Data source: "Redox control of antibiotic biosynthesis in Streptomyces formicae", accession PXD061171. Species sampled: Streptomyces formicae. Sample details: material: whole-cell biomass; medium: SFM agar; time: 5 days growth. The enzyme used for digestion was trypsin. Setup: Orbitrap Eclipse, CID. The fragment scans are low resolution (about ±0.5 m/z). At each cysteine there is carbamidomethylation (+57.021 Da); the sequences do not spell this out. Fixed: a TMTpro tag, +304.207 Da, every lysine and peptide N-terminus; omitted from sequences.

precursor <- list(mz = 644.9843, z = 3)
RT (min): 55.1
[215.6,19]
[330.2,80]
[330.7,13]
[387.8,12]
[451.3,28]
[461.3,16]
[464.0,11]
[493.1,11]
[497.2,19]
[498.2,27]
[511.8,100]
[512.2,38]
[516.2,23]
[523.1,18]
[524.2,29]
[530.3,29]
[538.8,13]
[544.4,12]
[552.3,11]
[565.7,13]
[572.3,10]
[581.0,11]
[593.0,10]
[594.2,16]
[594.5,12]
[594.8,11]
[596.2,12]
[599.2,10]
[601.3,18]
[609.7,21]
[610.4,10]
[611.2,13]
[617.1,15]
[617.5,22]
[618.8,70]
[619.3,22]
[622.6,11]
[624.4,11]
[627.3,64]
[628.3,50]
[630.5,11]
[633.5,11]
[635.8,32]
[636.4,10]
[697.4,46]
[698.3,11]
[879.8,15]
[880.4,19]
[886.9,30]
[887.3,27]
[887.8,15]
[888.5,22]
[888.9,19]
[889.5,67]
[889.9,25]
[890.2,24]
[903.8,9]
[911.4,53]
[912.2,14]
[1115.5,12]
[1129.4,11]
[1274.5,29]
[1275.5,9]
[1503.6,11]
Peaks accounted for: 215.6 [y3²⁺], 330.2 [y6²⁺], 387.8 [y7²⁺], 511.8 [y9²⁺], 618.8 [y11²⁺], 697.4 [b3], 698.3 [b3 isotope], 879.8 [b13²⁺], 911.4 [b5], 912.2 [b5 isotope], 1274.5 [b8], 1275.5 [b8 isotope], 1503.6 [b11]
Interpretation: NYDVDFTDGGDVRR (high, 99%)
Modifications: only the fixed ones
Calculated mass: 1931.9298 Da
Precursor error: +0.7 ppm
Cleavages seen: 6 of 13
Protein: DNA double-strand break repair Rad50 ATPase (KY5_6483, A0A291QIF9)
Position in protein: 20-33
Taxon: Streptomyces formicae
Measured neutral mass: 1931.931 Da